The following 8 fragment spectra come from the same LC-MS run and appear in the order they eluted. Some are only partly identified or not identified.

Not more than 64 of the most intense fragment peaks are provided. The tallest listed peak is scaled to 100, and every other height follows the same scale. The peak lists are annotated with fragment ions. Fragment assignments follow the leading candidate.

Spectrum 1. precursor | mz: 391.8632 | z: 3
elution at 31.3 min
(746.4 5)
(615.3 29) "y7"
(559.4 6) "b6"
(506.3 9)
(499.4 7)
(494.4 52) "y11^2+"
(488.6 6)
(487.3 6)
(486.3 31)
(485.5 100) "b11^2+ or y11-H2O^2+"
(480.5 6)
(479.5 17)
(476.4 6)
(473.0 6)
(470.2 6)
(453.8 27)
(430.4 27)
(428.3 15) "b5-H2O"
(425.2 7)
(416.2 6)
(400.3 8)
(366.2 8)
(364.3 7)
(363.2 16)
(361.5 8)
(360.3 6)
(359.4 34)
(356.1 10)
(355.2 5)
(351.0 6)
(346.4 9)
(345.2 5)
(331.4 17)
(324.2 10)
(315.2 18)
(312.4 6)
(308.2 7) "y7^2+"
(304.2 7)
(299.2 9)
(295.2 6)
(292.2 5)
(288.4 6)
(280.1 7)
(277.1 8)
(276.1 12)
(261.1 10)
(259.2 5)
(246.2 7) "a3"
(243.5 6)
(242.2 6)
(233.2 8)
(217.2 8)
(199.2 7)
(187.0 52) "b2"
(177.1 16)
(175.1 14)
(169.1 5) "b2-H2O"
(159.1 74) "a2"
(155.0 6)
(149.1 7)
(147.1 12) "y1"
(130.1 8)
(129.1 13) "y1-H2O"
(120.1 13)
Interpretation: VSSDGLGEGPAGK
Certainty: 0.25
Close rivals: other (0.75)
Neutral mass: 1172.568 Da

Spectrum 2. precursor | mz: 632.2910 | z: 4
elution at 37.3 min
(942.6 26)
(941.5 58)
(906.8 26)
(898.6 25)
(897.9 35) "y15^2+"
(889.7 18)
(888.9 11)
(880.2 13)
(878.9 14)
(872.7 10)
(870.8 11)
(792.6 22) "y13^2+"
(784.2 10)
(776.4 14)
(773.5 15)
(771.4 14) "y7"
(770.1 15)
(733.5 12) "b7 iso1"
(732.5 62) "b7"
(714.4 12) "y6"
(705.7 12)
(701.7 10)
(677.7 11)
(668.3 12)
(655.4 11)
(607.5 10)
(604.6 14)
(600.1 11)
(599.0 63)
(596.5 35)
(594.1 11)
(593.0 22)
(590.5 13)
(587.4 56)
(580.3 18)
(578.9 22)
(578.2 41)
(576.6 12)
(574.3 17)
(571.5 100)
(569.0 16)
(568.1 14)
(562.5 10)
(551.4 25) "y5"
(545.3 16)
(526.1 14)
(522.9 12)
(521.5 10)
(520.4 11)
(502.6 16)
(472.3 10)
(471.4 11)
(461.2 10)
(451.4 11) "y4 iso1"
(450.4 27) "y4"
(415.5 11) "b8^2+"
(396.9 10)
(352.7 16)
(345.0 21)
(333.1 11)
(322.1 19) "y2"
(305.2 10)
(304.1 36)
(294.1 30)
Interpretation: GTGKEC[Carbamidomethyl]VPNSNERYYGYTGAFR
Certainty: 0.90
Mods: carbamidomethylation on C6; Precursor error: -1.8 ppm; Matched intensity: 19%; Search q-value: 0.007; Neutral mass: 2525.135 Da

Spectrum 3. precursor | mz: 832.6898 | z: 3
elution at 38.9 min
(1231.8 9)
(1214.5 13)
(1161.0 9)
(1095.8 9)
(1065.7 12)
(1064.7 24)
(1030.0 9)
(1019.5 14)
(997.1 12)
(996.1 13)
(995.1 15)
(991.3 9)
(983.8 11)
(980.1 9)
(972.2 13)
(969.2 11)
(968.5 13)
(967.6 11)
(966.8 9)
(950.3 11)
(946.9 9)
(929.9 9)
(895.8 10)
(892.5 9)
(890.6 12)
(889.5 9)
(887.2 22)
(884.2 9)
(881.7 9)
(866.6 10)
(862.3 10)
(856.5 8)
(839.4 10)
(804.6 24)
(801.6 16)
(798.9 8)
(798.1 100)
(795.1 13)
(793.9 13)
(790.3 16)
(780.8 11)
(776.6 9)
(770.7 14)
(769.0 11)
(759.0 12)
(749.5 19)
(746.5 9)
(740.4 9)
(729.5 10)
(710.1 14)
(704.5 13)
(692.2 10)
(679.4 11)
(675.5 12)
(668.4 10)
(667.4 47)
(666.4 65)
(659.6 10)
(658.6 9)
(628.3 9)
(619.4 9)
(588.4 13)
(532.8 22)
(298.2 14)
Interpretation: unidentified
Neutral mass: 2495.048 Da

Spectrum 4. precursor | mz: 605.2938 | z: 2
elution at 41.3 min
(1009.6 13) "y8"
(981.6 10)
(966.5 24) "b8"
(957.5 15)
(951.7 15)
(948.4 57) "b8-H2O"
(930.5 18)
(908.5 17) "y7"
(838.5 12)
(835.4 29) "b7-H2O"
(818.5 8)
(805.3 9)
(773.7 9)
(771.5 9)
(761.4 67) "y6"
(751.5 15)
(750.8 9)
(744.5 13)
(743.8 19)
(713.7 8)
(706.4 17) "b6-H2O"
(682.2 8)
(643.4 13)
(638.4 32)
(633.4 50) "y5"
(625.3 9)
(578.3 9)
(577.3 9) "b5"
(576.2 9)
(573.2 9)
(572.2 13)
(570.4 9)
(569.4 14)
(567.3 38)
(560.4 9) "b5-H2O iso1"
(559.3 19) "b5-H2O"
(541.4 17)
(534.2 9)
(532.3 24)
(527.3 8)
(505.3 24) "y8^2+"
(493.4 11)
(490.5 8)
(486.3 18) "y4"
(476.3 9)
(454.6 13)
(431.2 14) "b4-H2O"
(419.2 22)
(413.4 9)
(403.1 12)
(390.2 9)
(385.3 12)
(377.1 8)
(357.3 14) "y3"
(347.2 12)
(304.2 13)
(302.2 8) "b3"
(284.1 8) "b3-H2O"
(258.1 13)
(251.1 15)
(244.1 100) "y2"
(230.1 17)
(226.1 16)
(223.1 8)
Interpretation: EATFQM[Oxidation]ELPK
Certainty: 0.98
Mods: oxidation on M6; Precursor error: -1.4 ppm; Matched intensity: 46%; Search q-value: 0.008; Neutral mass: 1208.573 Da

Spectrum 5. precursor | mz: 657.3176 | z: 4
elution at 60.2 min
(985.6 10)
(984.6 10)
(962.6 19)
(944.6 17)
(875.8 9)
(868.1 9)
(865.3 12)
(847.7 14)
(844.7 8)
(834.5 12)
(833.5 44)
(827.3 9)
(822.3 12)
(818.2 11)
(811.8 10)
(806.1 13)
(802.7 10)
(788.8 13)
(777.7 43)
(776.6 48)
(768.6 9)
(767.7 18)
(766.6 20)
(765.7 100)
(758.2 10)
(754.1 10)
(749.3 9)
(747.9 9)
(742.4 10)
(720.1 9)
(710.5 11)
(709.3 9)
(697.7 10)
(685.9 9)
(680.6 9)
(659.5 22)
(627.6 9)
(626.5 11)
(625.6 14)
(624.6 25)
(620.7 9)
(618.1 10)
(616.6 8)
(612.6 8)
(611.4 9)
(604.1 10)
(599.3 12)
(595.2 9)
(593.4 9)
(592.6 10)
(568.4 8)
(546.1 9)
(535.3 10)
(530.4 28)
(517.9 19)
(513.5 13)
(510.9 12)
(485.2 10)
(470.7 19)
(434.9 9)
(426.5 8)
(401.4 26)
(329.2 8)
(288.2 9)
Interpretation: unidentified
Neutral mass: 2625.241 Da

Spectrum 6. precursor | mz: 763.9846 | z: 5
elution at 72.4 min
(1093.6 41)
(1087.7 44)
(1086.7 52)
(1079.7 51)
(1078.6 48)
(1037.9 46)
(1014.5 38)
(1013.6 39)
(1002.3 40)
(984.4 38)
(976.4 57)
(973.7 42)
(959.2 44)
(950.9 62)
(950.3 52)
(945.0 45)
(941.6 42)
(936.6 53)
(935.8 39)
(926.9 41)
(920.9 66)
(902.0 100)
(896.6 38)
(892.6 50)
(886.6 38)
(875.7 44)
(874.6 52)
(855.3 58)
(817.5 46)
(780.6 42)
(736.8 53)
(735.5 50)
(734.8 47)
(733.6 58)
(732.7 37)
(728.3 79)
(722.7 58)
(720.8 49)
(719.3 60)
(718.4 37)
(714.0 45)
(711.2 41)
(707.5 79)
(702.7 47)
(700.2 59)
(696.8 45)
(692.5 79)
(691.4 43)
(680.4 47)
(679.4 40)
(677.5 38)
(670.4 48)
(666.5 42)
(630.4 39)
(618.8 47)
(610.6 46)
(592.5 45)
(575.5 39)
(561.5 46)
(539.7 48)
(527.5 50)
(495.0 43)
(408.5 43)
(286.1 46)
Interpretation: no peptide assigned
Neutral mass: 3814.887 Da

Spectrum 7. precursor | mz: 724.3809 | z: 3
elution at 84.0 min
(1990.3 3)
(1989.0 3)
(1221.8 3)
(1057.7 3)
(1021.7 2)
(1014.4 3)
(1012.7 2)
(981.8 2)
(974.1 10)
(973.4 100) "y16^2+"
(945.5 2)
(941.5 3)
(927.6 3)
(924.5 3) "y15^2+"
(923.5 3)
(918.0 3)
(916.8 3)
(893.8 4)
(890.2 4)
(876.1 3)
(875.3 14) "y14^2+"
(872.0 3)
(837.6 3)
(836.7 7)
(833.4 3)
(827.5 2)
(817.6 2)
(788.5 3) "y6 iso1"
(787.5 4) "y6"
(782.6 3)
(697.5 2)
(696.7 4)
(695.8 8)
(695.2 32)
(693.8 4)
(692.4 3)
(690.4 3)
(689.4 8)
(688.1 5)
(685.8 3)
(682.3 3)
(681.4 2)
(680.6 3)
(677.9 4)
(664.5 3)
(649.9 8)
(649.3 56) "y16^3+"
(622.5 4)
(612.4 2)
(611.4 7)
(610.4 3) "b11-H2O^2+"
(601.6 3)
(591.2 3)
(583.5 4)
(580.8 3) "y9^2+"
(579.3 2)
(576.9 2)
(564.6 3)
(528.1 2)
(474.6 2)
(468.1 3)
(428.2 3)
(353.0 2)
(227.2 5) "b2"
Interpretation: LIPVWEASDLLFPSHYQR
Certainty: 0.90
Mods: none; Precursor error: -0.1 ppm; Matched intensity: 46%; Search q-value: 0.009; Neutral mass: 2170.121 Da

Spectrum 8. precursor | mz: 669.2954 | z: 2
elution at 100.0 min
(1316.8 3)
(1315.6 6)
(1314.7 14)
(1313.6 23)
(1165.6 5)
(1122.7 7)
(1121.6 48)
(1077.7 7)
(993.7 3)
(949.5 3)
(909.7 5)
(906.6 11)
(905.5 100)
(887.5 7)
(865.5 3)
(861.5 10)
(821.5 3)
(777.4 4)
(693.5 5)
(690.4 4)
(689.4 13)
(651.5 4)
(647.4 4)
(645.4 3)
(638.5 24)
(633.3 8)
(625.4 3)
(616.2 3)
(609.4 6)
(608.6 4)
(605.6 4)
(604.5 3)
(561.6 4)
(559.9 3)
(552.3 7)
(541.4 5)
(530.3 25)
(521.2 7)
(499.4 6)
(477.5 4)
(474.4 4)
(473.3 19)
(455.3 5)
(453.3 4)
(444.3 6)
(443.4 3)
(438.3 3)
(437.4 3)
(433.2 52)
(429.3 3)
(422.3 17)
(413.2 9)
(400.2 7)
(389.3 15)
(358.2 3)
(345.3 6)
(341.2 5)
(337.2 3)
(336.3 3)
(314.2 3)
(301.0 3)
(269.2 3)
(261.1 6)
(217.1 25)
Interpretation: unidentified
Neutral mass: 1336.576 Da

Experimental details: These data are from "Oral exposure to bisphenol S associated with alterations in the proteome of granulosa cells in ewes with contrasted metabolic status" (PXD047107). This sample is of Ovis aries origin. The study examines how chronic oral bisphenol S exposure (0 or 50 µg/kg/day) affects the granulosa cell proteome of ewes on restricted or well-fed diets, in a 2x2 design with 4 pooled biological replicates per group. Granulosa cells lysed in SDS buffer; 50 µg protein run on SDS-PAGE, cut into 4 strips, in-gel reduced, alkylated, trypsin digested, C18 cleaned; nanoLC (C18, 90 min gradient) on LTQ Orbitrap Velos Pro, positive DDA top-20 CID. Sample details: strain: Ile-de-France; material: granulosa cells from preovulatory follicles; fraction: gel band 1. Proteins were cut into peptides with trypsin. Spectra from LTQ Orbitrap Velos. Expect fragment mass errors of up to 0.5 m/z.